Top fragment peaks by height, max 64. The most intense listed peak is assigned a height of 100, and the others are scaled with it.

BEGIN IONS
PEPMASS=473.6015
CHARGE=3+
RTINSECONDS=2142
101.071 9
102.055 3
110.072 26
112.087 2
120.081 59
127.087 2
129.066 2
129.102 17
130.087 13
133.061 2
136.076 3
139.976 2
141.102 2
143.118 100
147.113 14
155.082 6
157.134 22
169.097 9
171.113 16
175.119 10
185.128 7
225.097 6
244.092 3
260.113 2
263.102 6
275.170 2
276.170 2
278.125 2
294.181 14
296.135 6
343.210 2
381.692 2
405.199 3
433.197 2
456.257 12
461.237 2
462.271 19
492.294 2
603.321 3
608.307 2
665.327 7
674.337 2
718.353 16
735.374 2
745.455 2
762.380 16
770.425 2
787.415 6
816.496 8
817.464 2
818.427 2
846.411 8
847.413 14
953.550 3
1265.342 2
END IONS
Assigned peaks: 147.113 -> y1, 294.181 -> y2, 462.271 -> y4, 745.455 -> y7, 816.496 -> y8, 953.550 -> y9, 171.113 -> b2, 674.337 -> b7, 129.102 -> y1-18, 130.087 -> y1-17, 276.170 -> y2-18, 143.118 -> a2, 101.071 -> int. AG-28, 129.066 -> int. AG, 141.102 -> int. PA-28, 157.134 -> int. IA-28, 169.097 -> int. PA, 185.128 -> int. IA, 225.097 -> int. SH, 278.125 -> int. ASH-18, 296.135 -> int. ASH, 433.197 -> int. ASHH, 110.072 -> imm. H, 120.081 -> imm. F
Best hit: GIASHHAGLLPAFK
Confidence in the match: secure
Mods: none | Cleavages seen: 7 of 13 | Neutral mass: 1417.783 Da | Order not fixed by the main ion series: G1-I2, A3-H5, G8-L10, P11-A12

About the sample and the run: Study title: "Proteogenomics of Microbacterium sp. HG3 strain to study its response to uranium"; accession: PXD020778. The sample originates from Microbacterium sp. The sample: strain: HG3. The digestion used trypsin. Instrument | Q Exactive HF.